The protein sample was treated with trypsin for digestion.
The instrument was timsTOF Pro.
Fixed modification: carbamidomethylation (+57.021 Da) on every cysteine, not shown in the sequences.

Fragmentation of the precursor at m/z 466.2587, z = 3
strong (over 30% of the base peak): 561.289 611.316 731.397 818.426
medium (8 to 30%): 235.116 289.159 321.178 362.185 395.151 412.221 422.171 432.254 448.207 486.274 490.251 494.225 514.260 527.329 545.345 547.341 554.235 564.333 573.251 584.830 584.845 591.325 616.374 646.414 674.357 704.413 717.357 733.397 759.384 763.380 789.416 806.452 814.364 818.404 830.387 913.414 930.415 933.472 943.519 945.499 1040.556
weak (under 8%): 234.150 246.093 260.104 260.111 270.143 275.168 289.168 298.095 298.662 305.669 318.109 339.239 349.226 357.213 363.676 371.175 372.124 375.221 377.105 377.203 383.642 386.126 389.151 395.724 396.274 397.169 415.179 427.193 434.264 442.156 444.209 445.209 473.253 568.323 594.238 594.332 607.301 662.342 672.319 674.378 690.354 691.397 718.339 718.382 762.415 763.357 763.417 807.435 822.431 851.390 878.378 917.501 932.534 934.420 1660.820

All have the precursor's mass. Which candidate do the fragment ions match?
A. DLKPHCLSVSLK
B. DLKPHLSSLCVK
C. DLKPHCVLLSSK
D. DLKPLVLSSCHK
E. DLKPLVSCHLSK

Choice C, DLKPHCVLLSSK. Series b and y, matched ions: 7 for A, 7 for B, 10 for C, 5 for D and 4 for E.

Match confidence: 99%
Fragment assignments:
321.178 → y3
357.213 → b3
434.264 → y4
473.253 → b8-H2O++
547.341 → y5
584.830 → y10++
591.325 → b5
646.414 → y6
789.416 → y7-NH3
806.452 → y7
943.519 → y8
945.499 → b8-H2O
1040.556 → y9